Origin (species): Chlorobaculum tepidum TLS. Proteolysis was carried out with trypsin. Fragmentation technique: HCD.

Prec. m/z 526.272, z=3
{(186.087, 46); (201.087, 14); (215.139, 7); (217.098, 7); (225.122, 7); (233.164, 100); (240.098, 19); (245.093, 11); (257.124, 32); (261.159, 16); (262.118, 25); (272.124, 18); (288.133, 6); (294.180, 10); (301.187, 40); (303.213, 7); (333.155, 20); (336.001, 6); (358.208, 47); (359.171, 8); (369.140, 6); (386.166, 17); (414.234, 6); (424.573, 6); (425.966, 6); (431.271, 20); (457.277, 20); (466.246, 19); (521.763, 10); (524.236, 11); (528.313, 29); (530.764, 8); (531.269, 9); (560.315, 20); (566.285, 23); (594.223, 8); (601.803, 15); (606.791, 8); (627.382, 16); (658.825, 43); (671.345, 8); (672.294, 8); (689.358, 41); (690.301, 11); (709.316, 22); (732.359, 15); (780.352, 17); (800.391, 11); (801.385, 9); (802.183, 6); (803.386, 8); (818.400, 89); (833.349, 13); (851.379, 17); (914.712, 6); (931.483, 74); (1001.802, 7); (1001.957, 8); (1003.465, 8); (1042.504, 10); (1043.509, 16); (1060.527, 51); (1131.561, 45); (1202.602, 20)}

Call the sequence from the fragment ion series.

The precursor sits at m/z 526.272 with charge 3+, so the neutral mass is 1575.794 Da.

y series, read from the C-terminus, starting from water plus a proton (19.018):
y2 303.213: +284.195 = a gap (could be K + R, in either order)
y3 431.271: +128.058 = Q
y4 560.315: +129.044 = E
y5 689.358: +129.043 = E
y6 818.400: +129.042 = E
y7 931.483: +113.083 = L/I
y8 1060.527: +129.044 = E
y9 1131.561: +71.034 = A
y10 1202.602: +71.041 = A
MH+ - last y ion: 374.20 = residues not identified by this step

Putting the steps together: <gap 374.20>AAELEEEQ<gap 284.195>. This is not a full sequence. Read L as L or I.

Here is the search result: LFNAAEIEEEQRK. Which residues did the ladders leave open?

- LFN: calculated 374.195, observed 374.20
- RK: calculated 284.196, observed 284.195
Whole peptide: calculated 1575.789 Da, measured 1575.794.

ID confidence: 99%
Peaks accounted for: [(303.213, "y(2)"), (431.271, "y(3)"), (560.315, "y(4)"), (689.358, "y(5)"), (818.400, "y(6)"), (931.483, "y(7)"), (466.246, "y(7)^2+"), (1060.527, "y(8)"), (530.764, "y(8)^2+"), (1131.561, "y(9)"), (566.285, "y(9)^2+"), (1202.602, "y(10)"), (601.803, "y(10)^2+"), (658.825, "y(11)^2+"), (732.359, "y(12)^2+"), (261.159, "b(2)"), (671.345, "y(5)-18"), (800.391, "y(6)-18"), (1043.509, "y(8)-17"), (521.763, "y(8)-18^2+"), (233.164, "a(2)"), (186.087, "internal NA"), (201.087, "internal AE"), (257.124, "internal NAA"), (262.118, "internal FN"), (272.124, "internal AAE"), (333.155, "internal FNA"), (386.166, "internal NAAE"), (531.269, "y(8)^2+ iso1")]